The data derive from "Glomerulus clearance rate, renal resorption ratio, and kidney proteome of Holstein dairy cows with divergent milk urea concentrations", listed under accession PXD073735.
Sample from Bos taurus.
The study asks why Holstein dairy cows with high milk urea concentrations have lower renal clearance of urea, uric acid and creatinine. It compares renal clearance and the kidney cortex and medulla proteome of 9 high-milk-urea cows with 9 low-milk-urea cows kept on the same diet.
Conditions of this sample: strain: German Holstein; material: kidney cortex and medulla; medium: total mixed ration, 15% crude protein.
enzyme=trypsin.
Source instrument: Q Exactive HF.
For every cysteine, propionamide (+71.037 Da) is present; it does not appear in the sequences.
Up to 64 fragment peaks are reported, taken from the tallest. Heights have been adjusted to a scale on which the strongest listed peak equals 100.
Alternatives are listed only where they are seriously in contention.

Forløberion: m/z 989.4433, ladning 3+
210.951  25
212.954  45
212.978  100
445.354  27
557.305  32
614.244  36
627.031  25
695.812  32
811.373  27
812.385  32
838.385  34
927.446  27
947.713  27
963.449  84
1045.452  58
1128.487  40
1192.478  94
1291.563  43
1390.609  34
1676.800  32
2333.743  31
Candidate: SKGGNIGYGEPSDQADVVM[Oxidation]SM[Oxidation]STDDFVK [high]
PTMs: oxidation on M19 and oxidation on M21
Molecular formula: C123H192N32O49S2
Calculated mass: 2965.2957 Da
Matched intensity: 54%
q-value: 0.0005
Source protein: Hydroxysteroid dehydrogenase-like protein 2 (HSDL2, A4FUZ6)
Protein positions: 351-378
Order not fixed by the main ion series: S1-I6, G7-E10, P11-Q14, A15-V17, S20-M21, S22-K28
Ion assignments:
557.305 b6+
695.812 b14++
811.373 y7+
838.385 b17++
963.449 b10+
1045.452 y9+
1128.487 y10-CH4SO+
1192.478 y10+
1291.563 y11+
1390.609 b14+